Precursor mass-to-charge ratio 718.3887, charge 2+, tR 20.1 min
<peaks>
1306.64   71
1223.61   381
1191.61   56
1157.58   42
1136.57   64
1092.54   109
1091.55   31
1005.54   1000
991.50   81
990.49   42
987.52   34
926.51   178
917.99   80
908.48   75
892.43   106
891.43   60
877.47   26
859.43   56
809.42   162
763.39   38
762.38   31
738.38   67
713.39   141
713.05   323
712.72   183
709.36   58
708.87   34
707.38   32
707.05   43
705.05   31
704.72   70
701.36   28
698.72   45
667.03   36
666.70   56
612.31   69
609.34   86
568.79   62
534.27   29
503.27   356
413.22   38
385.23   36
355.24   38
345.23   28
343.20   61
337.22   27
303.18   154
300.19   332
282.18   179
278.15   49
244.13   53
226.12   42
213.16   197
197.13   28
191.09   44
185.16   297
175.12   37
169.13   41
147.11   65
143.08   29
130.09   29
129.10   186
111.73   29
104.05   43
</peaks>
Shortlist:
  LVSMPVAEGGYGKK (prob. 0.99)
Molecular formula: C64H106N16O19S
Organism: Akkermansia muciniphila
Residues whose order the peaks leave open: L1-V2, G9-K13
Identified fragments:
1005.54	y10
1223.61	y12
503.27	y10^2
300.19	b3
185.16	a2
213.16	b2
129.10	y1-H2O
282.18	b3-H2O
809.42	y8
609.34	y6
908.48	y9
612.31	y12^2
738.38	y7
147.11	y1
1136.57	y11
568.79	y11^2
104.05	Imm-M
169.13	internal PV-CO
413.22	b4-H2O
987.52	y10-H2O
130.09	y1-NH3
197.13	internal PV
Probably mixed in: KDVTVEEVNAAMK/2 at m/z 717.37, with b2 244.13, y2 278.15, b3 343.20, y5 534.27, y7 762.38, y8 891.43, y9 990.49, y10 1091.55

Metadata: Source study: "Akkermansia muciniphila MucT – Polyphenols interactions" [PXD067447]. Derived from Akkermansia muciniphila ATCC BAA-835. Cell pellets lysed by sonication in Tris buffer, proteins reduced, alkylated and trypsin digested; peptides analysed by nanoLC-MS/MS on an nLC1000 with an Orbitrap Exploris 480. Sample conditions: strain: MucT (ATCC BAA-835); material: cells; medium: basal medium; treatment: vehicle control; time: 12 h. Proteolysis was carried out with trypsin. Mass spectrometer Orbitrap Exploris 480, fragmentation HCD.